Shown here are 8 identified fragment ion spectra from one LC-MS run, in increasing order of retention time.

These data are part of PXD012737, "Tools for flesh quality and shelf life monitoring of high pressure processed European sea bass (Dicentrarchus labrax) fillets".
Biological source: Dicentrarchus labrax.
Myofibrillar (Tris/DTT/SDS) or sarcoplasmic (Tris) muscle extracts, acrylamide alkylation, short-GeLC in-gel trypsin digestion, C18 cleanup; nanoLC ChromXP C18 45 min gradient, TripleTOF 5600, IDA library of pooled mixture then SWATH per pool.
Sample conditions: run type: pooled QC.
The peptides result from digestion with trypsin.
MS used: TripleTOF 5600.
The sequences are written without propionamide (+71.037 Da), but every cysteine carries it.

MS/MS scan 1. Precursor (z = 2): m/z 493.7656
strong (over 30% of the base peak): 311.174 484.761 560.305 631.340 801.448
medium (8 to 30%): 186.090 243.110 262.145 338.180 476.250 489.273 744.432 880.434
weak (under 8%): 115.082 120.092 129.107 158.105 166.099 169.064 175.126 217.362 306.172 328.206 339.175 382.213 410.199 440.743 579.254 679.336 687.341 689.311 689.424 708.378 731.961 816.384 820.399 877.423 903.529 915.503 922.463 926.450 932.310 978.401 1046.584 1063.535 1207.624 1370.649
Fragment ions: 262.15 is y2 +DK, 489.27 is y4 +NL, 560.31 is y5 +A, 631.34 is y6 +A, 744.43 is y7 +L, 801.45 is y8 +G, 915.50 is y9 +N, 186.09 is b2 +AN, 243.11 is b3 +G, 169.06 is b2-NH3, 338.18 is b4-H2O, 339.18 is b4-NH3, 410.20 is b5-NH3, 708.38 is b8-NH3, 484.76 is precursor-H2O 2+
Ranked matches:
- ANGLAANLDK 0.99
Calculated mass: 985.5193 Da; Intensity explained: 67%; Backbone bonds with an ion: 7 of 9; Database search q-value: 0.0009

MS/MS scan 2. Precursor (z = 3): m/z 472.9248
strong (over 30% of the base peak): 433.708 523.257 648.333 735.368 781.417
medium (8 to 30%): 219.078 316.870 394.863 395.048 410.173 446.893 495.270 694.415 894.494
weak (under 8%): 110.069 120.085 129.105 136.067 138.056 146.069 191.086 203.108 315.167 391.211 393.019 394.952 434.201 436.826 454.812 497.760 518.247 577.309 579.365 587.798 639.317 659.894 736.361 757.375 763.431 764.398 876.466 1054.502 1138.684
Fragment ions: 579.37 is y4, 781.42 is y6 +SD, 391.21 is y6 2+, 894.49 is y7 +L, 410.17 is b4, 523.26 is b5 +I, 497.76 is b9 2+, 764.40 is y6-NH3, 110.07 is immonium H
Ranked matches:
- HASNILSDRLYK 0.90
Calculated mass: 1415.7521 Da; Intensity explained: 24%; Backbone bonds with an ion: 5 of 11; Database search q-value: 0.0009

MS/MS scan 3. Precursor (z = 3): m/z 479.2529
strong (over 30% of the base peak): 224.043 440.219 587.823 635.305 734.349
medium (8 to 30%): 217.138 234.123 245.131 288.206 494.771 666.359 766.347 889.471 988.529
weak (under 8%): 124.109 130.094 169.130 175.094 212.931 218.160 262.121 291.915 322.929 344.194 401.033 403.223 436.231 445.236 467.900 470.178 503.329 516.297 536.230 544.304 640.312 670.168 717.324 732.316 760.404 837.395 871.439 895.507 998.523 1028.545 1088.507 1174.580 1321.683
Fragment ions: 889.47 is y7, 445.24 is y7 2+, 988.53 is y8 +V, 494.77 is y8 2+, 544.30 is y9 2+ +V, 587.82 is y10 2+ +S, 1321.68 is y11 +F, 262.12 is b2 +NF, 871.44 is y7-H2O, 436.23 is y7-H2O 2+, 234.12 is a2
Ranked matches:
- NFSVVEQEKIDK 0.90
Calculated mass: 1434.7355 Da; Intensity explained: 22%; Backbone bonds with an ion: 5 of 11; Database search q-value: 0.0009

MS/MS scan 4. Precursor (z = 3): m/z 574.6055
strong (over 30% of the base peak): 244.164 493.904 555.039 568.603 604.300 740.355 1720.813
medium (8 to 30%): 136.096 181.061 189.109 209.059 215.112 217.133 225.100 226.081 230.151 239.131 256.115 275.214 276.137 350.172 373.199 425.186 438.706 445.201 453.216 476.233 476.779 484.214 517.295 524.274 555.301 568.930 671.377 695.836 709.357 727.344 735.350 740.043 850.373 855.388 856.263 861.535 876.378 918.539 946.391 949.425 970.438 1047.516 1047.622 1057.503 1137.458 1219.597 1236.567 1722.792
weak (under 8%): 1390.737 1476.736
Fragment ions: 244.16 is y2 +PK, 604.30 is y5 +SCV, 735.35 is y6 +M, 850.37 is y7 +D, 740.36 is y12 2+, 493.90 is y12 3+, 225.10 is b2-H2O, 226.08 is b2-NH3, 727.34 is b6-NH3, 855.39 is b7-NH3, 970.44 is b8-NH3, 215.11 is a2, 568.60 is precursor-H2O 3+, 568.93 is precursor-NH3 3+
Ranked matches:
- QNPFKEQDMSCVPK 0.90
Calculated mass: 1720.7913 Da; Intensity explained: 45%; Backbone bonds with an ion: 5 of 13; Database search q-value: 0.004

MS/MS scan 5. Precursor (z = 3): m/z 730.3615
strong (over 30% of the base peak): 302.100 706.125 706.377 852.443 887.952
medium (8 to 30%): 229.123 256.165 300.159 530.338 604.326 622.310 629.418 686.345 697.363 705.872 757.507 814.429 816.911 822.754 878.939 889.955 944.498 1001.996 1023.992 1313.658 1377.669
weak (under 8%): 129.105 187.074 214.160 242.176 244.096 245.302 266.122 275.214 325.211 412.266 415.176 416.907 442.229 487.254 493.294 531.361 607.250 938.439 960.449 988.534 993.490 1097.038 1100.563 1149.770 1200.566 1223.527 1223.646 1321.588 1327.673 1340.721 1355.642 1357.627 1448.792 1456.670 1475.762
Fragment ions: 412.27 is y3 +HKK, 1377.67 is y12, 816.91 is y15 2+ +ALA, 852.44 is y16 2+ +A, 887.95 is y17 2+ +A, 944.50 is y18 2+ +I, 1002.00 is y19 2+ +D, 187.07 is b2 +DA, 302.10 is b3 +D, 415.18 is b4 +I, 1357.63 is b14, 814.43 is y7-H2O, 878.94 is y17-H2O 2+, 993.49 is y19-NH3 2+, 244.10 is internal DAG, 256.17 is internal IAA, 300.16 is internal ADI
Ranked matches:
- DADIAAALAGCKDAGTFDHKK 0.90
Calculated mass: 2188.0583 Da; Intensity explained: 38%; Backbone bonds with an ion: 8 of 20; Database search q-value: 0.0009

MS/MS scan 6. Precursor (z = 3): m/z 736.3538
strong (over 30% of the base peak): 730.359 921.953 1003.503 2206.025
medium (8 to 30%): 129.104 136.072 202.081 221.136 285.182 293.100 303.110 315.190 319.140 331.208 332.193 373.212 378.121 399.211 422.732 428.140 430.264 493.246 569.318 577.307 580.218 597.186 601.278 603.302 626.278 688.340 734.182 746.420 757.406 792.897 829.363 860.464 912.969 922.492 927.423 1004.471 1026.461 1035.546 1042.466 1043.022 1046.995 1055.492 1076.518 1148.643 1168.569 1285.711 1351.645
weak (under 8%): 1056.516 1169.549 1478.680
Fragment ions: 1035.55 is y8, 757.41 is y12 2+, 792.90 is y13 2+ +A, 921.95 is y15 2+ +EE, 1003.50 is y16 2+ +Y, 1047.00 is y17 2+ +S, 202.08 is b2 +NS, 730.36 is precursor-H2O 3+
Ranked matches:
- NSYEEALDHLETMKRENK 0.90
Calculated mass: 2206.0324 Da; Intensity explained: 24%; Backbone bonds with an ion: 6 of 17; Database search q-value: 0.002

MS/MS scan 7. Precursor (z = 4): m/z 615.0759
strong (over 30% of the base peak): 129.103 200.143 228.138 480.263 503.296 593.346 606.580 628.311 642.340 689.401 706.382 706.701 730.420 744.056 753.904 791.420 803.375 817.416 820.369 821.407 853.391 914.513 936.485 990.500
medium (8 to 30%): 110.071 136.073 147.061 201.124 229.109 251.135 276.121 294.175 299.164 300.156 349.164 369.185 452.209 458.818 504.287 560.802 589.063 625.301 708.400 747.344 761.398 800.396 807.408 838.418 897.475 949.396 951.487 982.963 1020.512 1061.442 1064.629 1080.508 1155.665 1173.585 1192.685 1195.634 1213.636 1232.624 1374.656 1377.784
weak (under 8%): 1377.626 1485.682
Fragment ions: 480.26 is y3 +WFK, 593.35 is y4 +L, 936.49 is y7 +EVD, 1192.69 is y9 +KK, 753.90 is y12 2+ +ENA, 990.50 is y17 2+, 744.06 is y19 3+ +IH, 228.14 is b2 +NI, 369.19 is b7 2+, 838.42 is b8 +T, 951.49 is b9 +L, 761.40 is b14 2+, 129.10 is y1-H2O, 817.42 is b15-NH3 2+, 200.14 is a2, 110.07 is immonium H
Ranked matches:
- NIIHGSDTLENAKKEVDLWFK 0.90
Calculated mass: 2456.2700 Da; Intensity explained: 34%; Backbone bonds with an ion: 9 of 20; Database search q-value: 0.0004

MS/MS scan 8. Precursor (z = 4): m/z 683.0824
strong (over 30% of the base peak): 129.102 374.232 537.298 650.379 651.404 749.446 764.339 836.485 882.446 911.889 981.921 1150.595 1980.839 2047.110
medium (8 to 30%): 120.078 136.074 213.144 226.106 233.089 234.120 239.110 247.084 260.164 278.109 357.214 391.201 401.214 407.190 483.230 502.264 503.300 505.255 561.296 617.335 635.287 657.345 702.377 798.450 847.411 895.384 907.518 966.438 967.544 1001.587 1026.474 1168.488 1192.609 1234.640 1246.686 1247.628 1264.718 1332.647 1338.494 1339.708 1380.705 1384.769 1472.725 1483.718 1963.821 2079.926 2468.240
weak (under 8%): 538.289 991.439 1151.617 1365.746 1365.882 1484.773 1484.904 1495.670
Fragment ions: 374.23 is y3 +NLK, 537.30 is y4 +Y, 650.38 is y5 +L, 749.45 is y6 +V, 836.49 is y7 +S, 907.52 is y8 +A, 1150.60 is y10 +NE, 882.45 is y15 2+, 407.19 is b3 +YDK, 764.34 is b6 +IED, 895.38 is b7 +M, 966.44 is b8 +A, 911.89 is b15 2+, 1980.84 is b17 +AS, 2079.93 is b18 +V, 129.10 is y1-H2O, 357.21 is y3-NH3, 1246.69 is y11-NH3, 1484.77 is y13-NH3, 502.26 is b4-H2O, 1963.82 is b17-NH3, 981.92 is b17-H2O 2+, 239.11 is internal TH, 278.11 is internal YN, 136.07 is immonium Y
Ranked matches:
- YDKIEDMAMMTHLNEASVLYNLK 0.90
Calculated mass: 2728.2910 Da; Intensity explained: 59%; Backbone bonds with an ion: 11 of 22; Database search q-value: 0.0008